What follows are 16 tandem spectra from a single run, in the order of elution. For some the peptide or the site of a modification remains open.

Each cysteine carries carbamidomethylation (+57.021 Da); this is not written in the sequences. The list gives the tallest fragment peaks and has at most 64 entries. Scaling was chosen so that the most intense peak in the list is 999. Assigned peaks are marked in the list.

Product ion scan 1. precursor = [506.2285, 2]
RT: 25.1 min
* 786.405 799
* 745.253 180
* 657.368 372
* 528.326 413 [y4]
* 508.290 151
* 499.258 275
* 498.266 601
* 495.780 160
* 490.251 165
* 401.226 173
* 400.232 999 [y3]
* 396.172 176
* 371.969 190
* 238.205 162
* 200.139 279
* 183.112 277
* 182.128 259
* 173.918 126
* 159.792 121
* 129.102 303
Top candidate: CYCKPQR (confidence 90%)
Mods: only the fixed ones | Bond coverage: 2 of 6 | Species: Homo sapiens

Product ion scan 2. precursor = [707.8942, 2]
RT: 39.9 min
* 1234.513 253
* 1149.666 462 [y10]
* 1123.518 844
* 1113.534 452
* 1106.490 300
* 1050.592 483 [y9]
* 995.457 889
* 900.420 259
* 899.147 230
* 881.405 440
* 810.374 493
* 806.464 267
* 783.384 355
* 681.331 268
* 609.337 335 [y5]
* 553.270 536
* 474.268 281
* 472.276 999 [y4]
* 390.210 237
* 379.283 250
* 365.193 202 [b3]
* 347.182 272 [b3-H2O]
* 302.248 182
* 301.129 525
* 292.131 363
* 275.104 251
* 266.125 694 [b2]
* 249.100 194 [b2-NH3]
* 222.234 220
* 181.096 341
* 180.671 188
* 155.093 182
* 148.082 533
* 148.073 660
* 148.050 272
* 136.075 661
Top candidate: HQVIQTVHPVEK (confidence 90%)
Mods: none | Bond coverage: 4 of 11 | Species: Homo sapiens

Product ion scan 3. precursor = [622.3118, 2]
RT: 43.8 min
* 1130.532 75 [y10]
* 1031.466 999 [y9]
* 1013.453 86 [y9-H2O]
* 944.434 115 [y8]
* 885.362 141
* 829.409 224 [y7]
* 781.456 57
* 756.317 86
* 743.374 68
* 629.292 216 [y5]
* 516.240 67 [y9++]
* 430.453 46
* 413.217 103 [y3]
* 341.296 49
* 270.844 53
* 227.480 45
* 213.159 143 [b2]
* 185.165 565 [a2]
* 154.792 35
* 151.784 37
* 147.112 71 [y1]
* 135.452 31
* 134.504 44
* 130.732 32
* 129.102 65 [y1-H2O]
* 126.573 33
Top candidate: LVSDSLSEHEK (confidence 99%)
Mods: none | Bond coverage: 7 of 10 | Species: Homo sapiens

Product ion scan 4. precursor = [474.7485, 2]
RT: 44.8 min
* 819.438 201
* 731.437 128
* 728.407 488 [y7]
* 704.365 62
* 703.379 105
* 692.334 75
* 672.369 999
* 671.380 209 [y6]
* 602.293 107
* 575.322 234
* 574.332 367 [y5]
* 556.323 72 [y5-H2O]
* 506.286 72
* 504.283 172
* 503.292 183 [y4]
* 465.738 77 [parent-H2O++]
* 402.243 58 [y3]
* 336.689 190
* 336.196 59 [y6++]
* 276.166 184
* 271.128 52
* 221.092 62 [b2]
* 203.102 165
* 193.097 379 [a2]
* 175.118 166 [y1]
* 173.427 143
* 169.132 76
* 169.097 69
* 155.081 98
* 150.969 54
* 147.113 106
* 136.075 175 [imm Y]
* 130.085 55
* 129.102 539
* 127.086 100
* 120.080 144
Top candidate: GYGPATQVR (confidence 99%)
Mods: none | Bond coverage: 6 of 8

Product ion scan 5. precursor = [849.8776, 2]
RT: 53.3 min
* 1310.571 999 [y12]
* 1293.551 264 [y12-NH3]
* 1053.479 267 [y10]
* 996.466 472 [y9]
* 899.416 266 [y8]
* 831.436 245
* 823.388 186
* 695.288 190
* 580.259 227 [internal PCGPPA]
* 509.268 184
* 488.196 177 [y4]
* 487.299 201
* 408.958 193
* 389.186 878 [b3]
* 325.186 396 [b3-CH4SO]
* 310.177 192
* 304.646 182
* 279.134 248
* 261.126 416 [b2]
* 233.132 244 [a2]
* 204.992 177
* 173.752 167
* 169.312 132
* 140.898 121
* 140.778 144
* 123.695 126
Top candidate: M(+15.99)LQPCGPPADKPEEN (confidence 90%)
Mods: oxidation on M1 | Bond coverage: 6 of 14 | Species: Homo sapiens

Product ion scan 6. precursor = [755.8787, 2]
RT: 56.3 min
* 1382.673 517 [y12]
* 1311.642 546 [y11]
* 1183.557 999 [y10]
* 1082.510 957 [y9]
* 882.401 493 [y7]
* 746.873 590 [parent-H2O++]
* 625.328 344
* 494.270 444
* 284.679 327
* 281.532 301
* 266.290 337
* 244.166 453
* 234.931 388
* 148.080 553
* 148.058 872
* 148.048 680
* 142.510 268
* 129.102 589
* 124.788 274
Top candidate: KAQTSLESQFTDR (confidence 90%)
Mods: none | Bond coverage: 5 of 12 | Species: Homo sapiens

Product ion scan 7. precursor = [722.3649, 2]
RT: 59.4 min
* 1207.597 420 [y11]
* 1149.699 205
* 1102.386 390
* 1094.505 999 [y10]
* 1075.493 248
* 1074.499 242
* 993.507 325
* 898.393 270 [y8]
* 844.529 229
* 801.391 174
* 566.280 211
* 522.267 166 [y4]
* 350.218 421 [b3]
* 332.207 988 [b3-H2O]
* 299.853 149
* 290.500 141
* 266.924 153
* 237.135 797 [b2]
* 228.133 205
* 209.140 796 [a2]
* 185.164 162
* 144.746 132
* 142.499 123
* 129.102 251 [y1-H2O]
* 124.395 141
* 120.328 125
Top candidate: HVIPVSSSDFNNK (confidence 90%)
Mods: none | Bond coverage: 4 of 12 | Species: Homo sapiens

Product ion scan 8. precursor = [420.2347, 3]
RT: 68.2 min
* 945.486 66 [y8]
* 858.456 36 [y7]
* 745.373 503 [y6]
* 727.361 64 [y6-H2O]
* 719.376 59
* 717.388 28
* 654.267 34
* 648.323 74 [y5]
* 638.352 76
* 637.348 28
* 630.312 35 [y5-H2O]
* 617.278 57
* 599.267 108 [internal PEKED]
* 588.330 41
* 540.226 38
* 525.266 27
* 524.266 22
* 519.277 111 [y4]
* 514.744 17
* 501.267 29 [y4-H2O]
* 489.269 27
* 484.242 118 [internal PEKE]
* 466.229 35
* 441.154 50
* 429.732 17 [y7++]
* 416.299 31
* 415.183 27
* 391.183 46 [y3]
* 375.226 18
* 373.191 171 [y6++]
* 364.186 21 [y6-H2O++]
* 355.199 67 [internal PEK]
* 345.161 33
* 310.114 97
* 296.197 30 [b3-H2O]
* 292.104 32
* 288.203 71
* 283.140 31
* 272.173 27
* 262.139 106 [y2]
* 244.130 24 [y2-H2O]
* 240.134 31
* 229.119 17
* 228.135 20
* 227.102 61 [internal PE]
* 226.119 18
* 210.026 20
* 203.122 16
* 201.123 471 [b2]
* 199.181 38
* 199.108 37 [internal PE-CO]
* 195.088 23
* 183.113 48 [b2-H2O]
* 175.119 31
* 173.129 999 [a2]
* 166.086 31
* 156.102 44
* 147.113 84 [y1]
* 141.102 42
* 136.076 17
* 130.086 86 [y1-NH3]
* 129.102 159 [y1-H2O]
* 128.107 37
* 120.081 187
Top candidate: SLLSLPEKEDK (confidence 99%)
Mods: none | Bond coverage: 9 of 10 | Species: Homo sapiens

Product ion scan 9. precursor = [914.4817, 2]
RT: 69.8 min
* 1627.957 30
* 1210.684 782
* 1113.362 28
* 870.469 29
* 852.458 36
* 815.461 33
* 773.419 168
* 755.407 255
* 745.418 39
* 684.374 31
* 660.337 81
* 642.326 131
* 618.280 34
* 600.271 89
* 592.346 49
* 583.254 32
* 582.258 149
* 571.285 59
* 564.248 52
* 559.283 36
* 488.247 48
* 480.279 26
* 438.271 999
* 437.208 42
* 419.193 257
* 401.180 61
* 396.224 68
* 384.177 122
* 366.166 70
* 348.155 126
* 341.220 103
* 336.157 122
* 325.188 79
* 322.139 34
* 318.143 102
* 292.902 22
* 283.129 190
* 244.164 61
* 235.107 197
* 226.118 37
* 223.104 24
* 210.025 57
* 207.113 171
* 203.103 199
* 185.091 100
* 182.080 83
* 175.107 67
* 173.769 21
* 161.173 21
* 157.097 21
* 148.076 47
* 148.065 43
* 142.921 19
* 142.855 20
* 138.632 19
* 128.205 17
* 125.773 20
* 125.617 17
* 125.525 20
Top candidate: unassigned

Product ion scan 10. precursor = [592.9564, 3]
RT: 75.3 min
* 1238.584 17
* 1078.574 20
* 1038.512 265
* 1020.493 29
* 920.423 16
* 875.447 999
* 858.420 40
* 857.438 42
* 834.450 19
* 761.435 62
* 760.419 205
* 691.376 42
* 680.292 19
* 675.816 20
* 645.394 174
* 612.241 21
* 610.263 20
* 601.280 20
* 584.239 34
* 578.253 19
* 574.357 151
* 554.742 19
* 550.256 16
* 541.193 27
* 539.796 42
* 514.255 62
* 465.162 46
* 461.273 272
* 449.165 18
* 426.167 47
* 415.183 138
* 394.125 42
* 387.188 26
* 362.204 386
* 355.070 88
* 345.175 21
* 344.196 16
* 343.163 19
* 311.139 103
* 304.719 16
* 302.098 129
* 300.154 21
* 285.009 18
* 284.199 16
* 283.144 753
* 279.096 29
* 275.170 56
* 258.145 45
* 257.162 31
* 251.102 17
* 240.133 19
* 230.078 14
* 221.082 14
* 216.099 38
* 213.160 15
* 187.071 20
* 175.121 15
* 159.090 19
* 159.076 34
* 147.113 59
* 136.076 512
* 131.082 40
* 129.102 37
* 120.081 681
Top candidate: no peptide assigned
Part of the spectrum fits: FYDDAIVSQK [z=2] - y1 147.113, y2 275.170, b2 311.139, y3 362.204, b3 426.167, y4 461.273, b4 541.193, y5 574.357, y6 645.394, y7 760.419, y8 875.447, y9 1038.512

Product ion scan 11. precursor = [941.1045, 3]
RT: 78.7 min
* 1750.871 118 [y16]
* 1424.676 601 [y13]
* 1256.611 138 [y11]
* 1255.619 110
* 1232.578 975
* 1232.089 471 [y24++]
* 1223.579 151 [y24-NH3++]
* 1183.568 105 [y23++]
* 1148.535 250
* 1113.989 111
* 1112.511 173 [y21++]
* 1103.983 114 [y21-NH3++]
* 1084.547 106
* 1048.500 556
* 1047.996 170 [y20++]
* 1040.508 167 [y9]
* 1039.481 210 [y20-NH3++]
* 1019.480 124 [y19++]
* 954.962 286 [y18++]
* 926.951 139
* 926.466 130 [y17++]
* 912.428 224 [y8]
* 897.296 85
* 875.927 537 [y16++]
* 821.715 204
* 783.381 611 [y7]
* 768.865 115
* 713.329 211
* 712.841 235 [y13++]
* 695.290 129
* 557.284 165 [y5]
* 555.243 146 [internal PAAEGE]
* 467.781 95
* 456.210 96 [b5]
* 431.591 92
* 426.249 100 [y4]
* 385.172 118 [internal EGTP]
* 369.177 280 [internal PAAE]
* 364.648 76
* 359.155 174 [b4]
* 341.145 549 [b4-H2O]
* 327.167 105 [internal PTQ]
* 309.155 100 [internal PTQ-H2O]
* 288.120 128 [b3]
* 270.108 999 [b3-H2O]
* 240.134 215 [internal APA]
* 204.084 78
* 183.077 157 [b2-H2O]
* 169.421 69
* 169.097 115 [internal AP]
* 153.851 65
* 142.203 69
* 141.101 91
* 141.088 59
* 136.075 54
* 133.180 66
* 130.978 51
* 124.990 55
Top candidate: (+42.01)-SASAPAAEGEGTPTQPASEKEPEMPGPR (confidence 99%)
Mods: acetylation on the N-terminus | Bond coverage: 16 of 27 | Species: Homo sapiens

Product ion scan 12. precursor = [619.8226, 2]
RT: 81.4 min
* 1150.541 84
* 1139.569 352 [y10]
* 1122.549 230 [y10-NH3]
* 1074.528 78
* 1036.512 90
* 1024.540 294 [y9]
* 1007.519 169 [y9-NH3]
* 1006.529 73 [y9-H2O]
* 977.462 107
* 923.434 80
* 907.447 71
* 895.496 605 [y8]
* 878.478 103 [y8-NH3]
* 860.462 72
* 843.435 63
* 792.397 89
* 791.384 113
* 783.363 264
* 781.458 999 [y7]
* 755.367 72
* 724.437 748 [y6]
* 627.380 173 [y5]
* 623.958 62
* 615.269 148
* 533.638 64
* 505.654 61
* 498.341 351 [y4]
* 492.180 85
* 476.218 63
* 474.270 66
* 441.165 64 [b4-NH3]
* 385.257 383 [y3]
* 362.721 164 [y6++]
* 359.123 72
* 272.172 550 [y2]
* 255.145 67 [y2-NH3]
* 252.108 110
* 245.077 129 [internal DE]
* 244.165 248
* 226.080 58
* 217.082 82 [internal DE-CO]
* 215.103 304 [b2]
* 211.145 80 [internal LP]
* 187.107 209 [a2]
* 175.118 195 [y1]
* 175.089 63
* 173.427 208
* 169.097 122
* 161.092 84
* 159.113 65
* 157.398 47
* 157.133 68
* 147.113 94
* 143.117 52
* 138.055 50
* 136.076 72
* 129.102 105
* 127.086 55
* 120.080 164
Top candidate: VDENGPELLPR (confidence 99%)
Mods: none | Bond coverage: 10 of 10 | Species: Homo sapiens

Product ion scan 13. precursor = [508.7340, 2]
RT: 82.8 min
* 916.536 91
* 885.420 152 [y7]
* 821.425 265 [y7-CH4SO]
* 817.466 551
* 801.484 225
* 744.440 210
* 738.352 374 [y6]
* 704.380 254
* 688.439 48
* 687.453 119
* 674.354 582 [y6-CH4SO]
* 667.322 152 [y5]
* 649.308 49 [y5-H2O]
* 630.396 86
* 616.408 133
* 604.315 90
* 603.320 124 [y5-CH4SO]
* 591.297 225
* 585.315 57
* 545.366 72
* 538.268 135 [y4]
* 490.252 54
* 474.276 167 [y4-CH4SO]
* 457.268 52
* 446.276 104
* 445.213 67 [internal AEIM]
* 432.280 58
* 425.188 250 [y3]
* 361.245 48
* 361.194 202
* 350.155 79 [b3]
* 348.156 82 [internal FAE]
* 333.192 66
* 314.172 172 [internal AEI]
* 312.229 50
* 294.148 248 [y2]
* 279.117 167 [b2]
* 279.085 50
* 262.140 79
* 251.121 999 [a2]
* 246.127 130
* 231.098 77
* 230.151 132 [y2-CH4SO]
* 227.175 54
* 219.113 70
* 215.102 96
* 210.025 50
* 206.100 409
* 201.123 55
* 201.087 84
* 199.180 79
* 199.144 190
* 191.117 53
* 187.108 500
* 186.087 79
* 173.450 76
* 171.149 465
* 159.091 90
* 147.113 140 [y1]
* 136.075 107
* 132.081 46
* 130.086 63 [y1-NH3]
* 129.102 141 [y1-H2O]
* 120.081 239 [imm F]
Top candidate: MFAEIMM(+15.99)K (confidence 95%)
Mods: oxidation on M7 | Bond coverage: 7 of 7 | Species: Homo sapiens

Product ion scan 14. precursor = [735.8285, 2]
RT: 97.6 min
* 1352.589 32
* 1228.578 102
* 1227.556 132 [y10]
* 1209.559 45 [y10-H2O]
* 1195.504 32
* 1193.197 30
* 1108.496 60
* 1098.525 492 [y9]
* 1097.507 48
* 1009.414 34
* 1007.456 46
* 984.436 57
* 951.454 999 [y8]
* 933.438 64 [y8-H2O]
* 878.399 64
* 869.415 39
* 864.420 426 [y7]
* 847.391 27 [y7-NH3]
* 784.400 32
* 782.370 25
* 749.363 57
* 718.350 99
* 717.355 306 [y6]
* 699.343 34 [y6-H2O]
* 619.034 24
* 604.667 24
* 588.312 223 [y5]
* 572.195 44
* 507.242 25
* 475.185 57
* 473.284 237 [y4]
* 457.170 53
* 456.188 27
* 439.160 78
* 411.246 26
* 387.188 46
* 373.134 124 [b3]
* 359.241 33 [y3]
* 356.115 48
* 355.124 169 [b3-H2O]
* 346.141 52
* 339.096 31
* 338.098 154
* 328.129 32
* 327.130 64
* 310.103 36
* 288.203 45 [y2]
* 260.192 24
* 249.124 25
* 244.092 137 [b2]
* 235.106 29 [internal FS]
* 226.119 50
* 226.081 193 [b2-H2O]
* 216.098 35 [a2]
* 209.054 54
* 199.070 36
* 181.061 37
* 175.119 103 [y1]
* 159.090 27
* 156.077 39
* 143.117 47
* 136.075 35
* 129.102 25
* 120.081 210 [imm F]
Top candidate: ENEFSFEDNAIR (confidence 99%)
Mods: none | Bond coverage: 10 of 11

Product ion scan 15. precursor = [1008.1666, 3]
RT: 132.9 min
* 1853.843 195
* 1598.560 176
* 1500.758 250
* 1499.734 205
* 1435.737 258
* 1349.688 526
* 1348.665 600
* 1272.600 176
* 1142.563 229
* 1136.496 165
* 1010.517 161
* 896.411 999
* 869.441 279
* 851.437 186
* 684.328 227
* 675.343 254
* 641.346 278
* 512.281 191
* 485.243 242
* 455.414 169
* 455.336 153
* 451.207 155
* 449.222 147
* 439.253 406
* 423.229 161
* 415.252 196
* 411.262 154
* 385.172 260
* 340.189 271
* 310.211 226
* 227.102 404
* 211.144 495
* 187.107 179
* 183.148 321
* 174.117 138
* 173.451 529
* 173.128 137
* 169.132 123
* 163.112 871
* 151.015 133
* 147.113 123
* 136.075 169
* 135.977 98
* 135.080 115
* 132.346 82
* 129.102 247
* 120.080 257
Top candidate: no confident match

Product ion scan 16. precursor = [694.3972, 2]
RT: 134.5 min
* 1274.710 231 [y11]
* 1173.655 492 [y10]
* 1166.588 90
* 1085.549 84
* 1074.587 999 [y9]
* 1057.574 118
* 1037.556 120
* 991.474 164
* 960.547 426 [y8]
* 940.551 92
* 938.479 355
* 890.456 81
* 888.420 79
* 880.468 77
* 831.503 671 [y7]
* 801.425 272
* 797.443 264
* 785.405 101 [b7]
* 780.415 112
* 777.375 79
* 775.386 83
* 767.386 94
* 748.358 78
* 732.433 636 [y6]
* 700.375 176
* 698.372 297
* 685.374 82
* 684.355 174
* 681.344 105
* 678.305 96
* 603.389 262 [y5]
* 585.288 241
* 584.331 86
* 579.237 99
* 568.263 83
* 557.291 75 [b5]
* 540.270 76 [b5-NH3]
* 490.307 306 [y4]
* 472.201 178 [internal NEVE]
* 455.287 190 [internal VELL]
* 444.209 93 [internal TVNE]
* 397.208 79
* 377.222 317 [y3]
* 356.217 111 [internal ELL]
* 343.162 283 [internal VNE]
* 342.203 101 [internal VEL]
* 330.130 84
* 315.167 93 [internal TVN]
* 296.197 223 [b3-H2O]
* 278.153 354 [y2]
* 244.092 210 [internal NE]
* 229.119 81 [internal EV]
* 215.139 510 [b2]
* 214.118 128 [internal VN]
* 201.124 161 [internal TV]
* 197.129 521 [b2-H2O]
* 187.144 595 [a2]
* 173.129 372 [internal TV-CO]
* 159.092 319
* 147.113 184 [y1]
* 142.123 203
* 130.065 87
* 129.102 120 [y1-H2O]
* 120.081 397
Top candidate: ITVNEVELLVMK (confidence 99%)
Mods: none | Bond coverage: 11 of 11 | Species: Homo sapiens

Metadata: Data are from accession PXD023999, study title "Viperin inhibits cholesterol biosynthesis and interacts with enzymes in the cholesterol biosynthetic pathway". Sample organism: Homo sapiens. Sample details: strain: HEK293T; material: cells; genotype: 3x-FLAG empty vector; treatment: anti-FLAG pull-down; extract: anti-FLAG immunoprecipitation. Digestion of the proteins employed trypsin. MS instrument: Orbitrap Fusion | fragmentation: HCD.